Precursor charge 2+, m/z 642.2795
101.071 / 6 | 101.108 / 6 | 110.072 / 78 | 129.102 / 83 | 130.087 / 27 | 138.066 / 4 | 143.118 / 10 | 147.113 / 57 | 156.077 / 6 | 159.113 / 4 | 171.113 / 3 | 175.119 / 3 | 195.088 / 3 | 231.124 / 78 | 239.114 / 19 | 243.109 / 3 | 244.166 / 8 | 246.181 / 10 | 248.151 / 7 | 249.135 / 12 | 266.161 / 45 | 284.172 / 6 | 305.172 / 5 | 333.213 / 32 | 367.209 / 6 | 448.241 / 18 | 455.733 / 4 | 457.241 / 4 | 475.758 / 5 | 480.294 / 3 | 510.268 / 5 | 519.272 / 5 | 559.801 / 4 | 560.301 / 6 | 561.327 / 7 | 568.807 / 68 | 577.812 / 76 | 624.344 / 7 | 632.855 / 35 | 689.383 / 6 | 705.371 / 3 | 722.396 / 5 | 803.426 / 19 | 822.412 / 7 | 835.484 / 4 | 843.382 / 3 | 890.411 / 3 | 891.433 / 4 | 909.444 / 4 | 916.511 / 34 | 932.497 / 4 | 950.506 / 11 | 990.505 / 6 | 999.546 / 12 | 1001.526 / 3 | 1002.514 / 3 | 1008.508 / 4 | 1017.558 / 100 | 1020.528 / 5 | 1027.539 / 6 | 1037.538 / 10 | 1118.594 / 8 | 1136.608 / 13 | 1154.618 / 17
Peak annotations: no ion series assigned
Plausible peptides: no peptide assigned
Measured neutral mass: 1282.544 Da

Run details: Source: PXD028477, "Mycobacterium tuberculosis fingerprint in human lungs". Species listed for the study: Homo sapiens and Mycobacterium tuberculosis H37Rv. Recorded for this sample: material: exhaled breath condensate; extract: total protein, trypsin digest. Protease: trypsin. Measurements were performed with Q Exactive HF-X as the instrument.